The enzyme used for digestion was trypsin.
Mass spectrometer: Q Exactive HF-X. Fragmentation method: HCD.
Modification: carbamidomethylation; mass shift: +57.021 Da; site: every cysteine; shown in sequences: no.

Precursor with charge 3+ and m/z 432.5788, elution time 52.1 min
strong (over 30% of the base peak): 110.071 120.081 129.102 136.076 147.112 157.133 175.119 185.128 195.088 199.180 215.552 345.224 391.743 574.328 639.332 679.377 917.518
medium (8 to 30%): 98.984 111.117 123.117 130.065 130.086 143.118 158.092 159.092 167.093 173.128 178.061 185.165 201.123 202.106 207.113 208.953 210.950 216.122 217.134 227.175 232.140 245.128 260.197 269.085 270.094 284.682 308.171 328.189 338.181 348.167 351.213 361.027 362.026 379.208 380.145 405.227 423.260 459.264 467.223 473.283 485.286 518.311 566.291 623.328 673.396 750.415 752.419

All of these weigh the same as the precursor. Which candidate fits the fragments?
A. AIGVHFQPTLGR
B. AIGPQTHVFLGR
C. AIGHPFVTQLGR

(C)

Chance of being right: 0.99
Matched peaks: 110.071: imm. H, 120.081: imm. F, 157.133: a2, 158.092: y1-17, 175.119: y1, 185.128: b2, 232.140: y2, 308.171: internal-IGH, 345.224: y3, 351.213: a4, 379.208: b4, 405.227: internal-IGHP, 459.264: y8^2+, 473.283: y4, 574.328: y5, 623.328: b6, 673.396: y6, 917.518: y8